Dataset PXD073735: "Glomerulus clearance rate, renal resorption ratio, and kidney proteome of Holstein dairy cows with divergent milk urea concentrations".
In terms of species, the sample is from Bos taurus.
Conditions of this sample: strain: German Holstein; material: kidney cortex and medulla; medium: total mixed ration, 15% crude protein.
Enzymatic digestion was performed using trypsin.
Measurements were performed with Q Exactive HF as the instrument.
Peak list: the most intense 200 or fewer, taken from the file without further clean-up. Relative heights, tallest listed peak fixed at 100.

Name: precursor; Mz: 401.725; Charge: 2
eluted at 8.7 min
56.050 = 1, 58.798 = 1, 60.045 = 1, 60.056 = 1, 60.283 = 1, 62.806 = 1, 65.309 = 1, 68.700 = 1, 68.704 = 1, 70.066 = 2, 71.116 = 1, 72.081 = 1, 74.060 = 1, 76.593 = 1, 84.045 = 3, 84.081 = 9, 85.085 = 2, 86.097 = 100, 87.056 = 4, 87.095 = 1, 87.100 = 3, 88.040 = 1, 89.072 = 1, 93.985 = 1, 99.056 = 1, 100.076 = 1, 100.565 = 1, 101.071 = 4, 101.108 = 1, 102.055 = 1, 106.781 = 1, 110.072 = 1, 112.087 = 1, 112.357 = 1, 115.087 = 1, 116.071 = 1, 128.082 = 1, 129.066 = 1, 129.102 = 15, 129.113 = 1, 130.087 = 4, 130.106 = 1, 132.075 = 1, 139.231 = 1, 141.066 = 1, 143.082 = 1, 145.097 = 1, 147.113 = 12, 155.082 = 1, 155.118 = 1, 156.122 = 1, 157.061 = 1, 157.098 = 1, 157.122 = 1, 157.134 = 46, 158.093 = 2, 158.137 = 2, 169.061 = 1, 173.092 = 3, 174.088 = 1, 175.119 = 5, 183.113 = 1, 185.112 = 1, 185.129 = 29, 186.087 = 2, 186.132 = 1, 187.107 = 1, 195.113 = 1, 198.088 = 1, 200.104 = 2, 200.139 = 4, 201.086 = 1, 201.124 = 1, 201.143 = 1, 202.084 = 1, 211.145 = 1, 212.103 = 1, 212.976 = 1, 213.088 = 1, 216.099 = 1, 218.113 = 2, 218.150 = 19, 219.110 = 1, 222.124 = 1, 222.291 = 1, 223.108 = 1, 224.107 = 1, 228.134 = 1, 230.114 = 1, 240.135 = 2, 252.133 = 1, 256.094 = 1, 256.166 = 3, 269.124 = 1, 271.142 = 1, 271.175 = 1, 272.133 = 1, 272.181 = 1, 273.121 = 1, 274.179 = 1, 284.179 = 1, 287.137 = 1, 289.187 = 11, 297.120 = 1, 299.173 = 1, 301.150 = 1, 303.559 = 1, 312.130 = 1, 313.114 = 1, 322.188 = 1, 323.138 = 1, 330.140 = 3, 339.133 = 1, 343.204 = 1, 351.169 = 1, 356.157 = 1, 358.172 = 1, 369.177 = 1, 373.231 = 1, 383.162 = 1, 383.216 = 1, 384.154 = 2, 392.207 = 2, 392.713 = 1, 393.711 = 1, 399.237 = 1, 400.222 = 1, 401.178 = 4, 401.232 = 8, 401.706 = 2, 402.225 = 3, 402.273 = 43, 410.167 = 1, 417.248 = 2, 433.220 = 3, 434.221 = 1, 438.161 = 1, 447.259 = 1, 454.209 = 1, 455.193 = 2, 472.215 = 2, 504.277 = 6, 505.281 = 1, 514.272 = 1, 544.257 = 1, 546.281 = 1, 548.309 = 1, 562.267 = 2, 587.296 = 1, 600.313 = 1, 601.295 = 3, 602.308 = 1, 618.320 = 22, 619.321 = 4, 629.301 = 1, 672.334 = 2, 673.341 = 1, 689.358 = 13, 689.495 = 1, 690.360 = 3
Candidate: LANSQAAK (0.99)
Modified residues: none | Molecular formula: C33H59N11O12 | Calculated monoisotopic mass: 801.4345 Da | Neutral mass: 801.435 Da | Order not shown by the fragments: none
Peaks accounted for:
Imm-S	60.045
Imm-Q-NH3	84.045
Imm-K-NH3	84.081
Imm-K-NH3 iso1	85.085
Imm-L/I	86.097
Imm-N	87.056
Imm-L/I iso1	87.100
Imm-Q	101.071
Imm-K	101.108
internal AA-CO	115.087
y_1-H2O	129.102
y_1-NH3	130.087
y_1-H2O iso1	130.106
internal AA	143.082
y_1	147.113
a_2	157.134
internal AN-CO	158.093
a_2 iso1	158.137
internal NS-CO	174.088
b_2	185.129
internal AN	186.087
b_2 iso1	186.132
internal SQ-H2O	198.088
internal QA	200.104
y_2-H2O	200.139
y_2-NH3	201.124
y_2-H2O iso1	201.143
internal NS	202.084
internal SQ	216.099
y_2	218.150
internal SQA-H2O	269.124
internal QAA	271.142
a_3	271.175
internal ANS	273.121
internal SQA	287.137
y_3	289.187
b_3	299.173
y_6-NH3(2+)	301.150
internal NSQ-H2O	312.130
internal NSQ	330.140
internal SQAA	358.172
b_4-NH3	369.177
y_4-H2O	399.237
internal ANSQ	401.178
y_4	417.248
y_5	504.277
y_5 iso1	505.281
y_6-H2O	600.313
y_6-NH3	601.295
y_6	618.320
y_6 iso1	619.321
y_7-NH3	672.334
y_7-NH3 iso1	673.341
y_7	689.358
y_7 iso1	690.360